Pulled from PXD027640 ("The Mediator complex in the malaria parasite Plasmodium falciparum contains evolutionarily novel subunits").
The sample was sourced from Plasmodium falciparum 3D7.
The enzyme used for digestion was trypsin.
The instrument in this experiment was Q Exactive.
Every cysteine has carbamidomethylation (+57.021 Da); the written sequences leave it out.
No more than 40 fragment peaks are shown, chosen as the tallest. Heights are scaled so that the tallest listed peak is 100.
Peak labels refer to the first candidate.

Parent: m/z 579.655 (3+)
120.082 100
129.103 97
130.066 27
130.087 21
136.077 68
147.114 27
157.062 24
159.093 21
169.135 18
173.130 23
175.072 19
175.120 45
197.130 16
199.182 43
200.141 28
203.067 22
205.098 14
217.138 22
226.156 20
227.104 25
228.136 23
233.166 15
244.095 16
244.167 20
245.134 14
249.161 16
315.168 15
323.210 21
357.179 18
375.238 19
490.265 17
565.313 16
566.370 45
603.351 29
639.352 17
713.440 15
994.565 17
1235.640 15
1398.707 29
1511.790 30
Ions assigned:
- y1-H2O, 129.103
- y1-NH3, 130.087
- imm Y, 136.077
- y1, 147.114
- a2, 175.072
- b2, 203.067
- y5, 639.352
- y8, 994.565
Best candidate: SDSINLLELINYSKK
Match confidence: very likely
Close rivals: -
PTMs: none | Chemical formula: C77H129N19O26 | Matched intensity: 27% | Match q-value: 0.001 | Protein: Mediator of RNA polymerase II transcription subunit 4, putative (PF3D7_1465200, Q8IKI6) | Residues: 164-178 | Stretches of unproven order: S1-D2, S3-L7, E8-I10, N11-K14